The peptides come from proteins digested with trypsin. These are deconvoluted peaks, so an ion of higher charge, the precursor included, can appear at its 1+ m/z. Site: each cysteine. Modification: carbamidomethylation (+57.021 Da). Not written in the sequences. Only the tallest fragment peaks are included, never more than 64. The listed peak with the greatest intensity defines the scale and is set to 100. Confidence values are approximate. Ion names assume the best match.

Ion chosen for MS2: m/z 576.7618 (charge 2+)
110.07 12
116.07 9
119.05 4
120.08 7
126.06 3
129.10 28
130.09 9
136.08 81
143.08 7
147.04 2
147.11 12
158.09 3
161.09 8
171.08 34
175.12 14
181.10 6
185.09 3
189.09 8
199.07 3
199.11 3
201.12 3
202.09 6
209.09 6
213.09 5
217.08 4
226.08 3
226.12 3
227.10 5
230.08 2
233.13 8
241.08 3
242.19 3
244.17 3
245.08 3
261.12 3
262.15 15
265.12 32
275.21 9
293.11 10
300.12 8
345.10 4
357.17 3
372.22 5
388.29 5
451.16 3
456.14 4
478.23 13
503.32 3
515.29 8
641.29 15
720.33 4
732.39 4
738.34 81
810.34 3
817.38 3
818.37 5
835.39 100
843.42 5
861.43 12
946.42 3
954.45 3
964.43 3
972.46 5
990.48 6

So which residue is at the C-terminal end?
Arginine [R].

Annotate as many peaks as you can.
y1 at 175.12, y2 at 262.15, y4 at 478.23, y5 at 641.29, y6 at 738.34, y7 at 835.39, y8 at 964.43, b2 at 189.09, y1-NH3 at 158.09, y6-H2O at 720.33, y7-H2O at 817.38, y7-NH3 at 818.37, y8-H2O at 946.42, b2-H2O at 171.08, b3-H2O at 300.12, a2 at 161.09, SE-H2O internal at 199.07, EP-CO internal at 199.11, EP-H2O internal at 209.09, SE internal at 217.08, EP internal at 227.10, PY-CO internal at 233.13, PY internal at 261.12, immonium Y at 136.08

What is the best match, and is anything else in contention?
STEPPYSESR
Match confidence: 99%

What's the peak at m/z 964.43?
For m/z 964.43, the assignment is y8: the last 8 residues (EPPYSESR), charge 1+.

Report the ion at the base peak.
m/z 835.39 is assigned as y7, that is, the last 7 residues (PPYSESR), charge 1+.

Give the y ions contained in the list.
y1, y2, y4, y5, y6, y7 and y8.